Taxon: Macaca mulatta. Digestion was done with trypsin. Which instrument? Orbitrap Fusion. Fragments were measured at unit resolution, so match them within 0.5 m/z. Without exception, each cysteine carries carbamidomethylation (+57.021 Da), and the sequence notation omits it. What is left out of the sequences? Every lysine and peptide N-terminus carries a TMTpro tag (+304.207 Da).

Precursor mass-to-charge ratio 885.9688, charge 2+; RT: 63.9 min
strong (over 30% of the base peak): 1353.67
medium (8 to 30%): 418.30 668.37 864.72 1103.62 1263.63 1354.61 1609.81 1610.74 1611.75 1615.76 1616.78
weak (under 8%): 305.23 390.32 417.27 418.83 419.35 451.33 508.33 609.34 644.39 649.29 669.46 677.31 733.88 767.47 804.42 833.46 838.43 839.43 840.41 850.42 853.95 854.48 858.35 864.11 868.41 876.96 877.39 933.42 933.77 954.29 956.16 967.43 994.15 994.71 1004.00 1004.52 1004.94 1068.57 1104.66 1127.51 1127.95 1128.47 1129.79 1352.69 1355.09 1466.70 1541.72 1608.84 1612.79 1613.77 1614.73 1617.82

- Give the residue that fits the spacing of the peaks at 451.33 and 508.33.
  Between the peaks lies a gap of 57.00, matching glycine (G), for which the residue mass is 57.02.

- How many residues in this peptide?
  Length: 10 residues.

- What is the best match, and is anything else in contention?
  LPECEAVCGK, probability 99%

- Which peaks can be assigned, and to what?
  390.32 is a1 | 418.30 is b1 | 451.33 is y1 | 508.33 is y2 | 644.39 is b3 | 668.37 is y3 | 669.46 is y3+i | 677.31 is y9(2+) | 767.47 is y4 | 804.42 is b4 | 838.43 is y5 | 839.43 is y5+i | 876.96 is parent-18(2+) | 933.42 is b5 | 967.43 is y6 | 1004.52 is b6 | 1103.62 is b7 | 1104.66 is b7+i | 1127.51 is y7 | 1263.63 is b8 | 1353.67 is y9 | 1354.61 is y9+i

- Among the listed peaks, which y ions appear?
  y1, y2, y3, y4, y5, y6, y7 and y9.

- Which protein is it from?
  Peptidase S1 domain-containing protein (EGK_12957, G7NQN4), residues 123 to 132; it is shared, with other genes numbering 4.

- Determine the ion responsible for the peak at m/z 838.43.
  That's y5 at m/z 838.43, in other words the last 5 residues (AVCGK), charge 1+.

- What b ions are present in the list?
  b1, b3, b4, b5, b6, b7 and b8.